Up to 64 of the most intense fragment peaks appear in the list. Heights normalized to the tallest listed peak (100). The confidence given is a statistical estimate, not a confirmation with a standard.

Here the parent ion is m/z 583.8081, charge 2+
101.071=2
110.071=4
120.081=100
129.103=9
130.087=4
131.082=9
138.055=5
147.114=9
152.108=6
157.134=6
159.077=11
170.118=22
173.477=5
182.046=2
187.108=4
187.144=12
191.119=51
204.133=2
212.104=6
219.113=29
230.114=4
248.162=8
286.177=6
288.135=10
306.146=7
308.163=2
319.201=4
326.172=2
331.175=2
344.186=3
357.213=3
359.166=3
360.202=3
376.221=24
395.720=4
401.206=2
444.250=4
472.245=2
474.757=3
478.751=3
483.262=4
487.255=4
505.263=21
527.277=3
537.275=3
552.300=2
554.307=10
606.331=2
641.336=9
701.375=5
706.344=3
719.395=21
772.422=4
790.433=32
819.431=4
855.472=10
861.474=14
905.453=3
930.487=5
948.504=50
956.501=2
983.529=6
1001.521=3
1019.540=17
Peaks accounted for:
imm(F): 120.081
y1-H2O: 129.103
y1-NH3: 130.087
AS-CO internal: 131.082
y1: 147.114
AS internal: 159.077
a2: 191.119
ASA-H2O internal: 212.104
b2: 219.113
ASA internal: 230.114
y2: 248.162
AK[+86.0368] internal: 286.177
b3-H2O: 288.135
b3: 306.146
y3: 319.201
K[+86.0368]E-H2O internal: 326.172
K[+86.0368]E internal: 344.186
AAK[+86.0368] internal: 357.213
y6^2: 360.202
y4: 376.221
y7^2: 395.720
K[+86.0368]EG internal: 401.206
SAAK[+86.0368] internal: 444.250
AK[+86.0368]EG internal: 472.245
y9^2: 474.757
y5-H2O: 487.255
y5: 505.263
y6: 719.395
y7-H2O: 772.422
y7: 790.433
y8: 861.474
y9-H2O: 930.487
y9: 948.504
y10-H2O: 1001.521
y10: 1019.540
Proposed sequence: FASAAK[+86.0368]EGATK, 90%
Modifications: hydroxyisobutyrylation on K6; Calculated mass: 1165.5979 Da; Intensity explained: 77%; Backbone bonds with an ion: 10 of 10; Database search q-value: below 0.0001; From protein: ADP-ribosylation factor GTPase-activating protein 1 (Arfgap1, Q9EPJ9); Protein positions: 221-231

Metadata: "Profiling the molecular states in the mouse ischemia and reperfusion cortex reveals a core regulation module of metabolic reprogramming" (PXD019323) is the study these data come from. This one is from Mus musculus. The study examines how lactate accumulating during the ischemia stage of ischemic stroke affects brain injury through protein lysine lactylation. Label-free proteome and lactylproteome profiling compared mouse ischemic cortex from sham mice, mice after 6 h ischemia, and mice after 1.5 h ischemia plus 24 h reperfusion, with three replicates per group. The proteins had been digested by trypsin. MS/MS on Q Exactive Plus, fragmentation by HCD.